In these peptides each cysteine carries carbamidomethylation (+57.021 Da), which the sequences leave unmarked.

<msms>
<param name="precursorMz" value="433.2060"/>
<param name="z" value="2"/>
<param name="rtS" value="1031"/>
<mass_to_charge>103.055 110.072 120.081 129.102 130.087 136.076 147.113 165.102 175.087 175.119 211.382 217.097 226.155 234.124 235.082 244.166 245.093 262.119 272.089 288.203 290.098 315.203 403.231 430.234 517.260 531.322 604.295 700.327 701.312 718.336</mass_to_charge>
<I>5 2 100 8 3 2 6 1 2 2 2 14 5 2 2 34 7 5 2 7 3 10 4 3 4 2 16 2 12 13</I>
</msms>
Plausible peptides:
* FNSSDAPK 99%
Modified residues: none | Formula: C37H56N10O14 | Precursor error: -0.3 ppm | Cleavages seen: 7 of 7 | Source protein: Aldehyde-alcohol dehydrogenase (adhE1, Q184F6) | Precursor neutral mass: 864.397 Da
Fragment ions: 120.081 F immonium, 129.102 y1-H2O, 130.087 y1-NH3, 147.113 y1, 226.155 y2-H2O, 234.124 a2, 244.166 y2, 245.093 b2-NH3, 262.119 b2, 272.089 internal-SSD-H2O, 290.098 internal-SSD, 315.203 y3, 430.234 y4, 517.260 y5, 604.295 y6, 700.327 y7-H2O, 701.312 y7-NH3, 718.336 y7

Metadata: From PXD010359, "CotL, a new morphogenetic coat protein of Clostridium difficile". Organism of origin: Clostridioides difficile 630. Recorded for this sample: strain: 630; material: spores; extract: total spore proteins, urea 8 M. Proteolytic enzyme: trypsin. Measured on Q Exactive HF (HCD).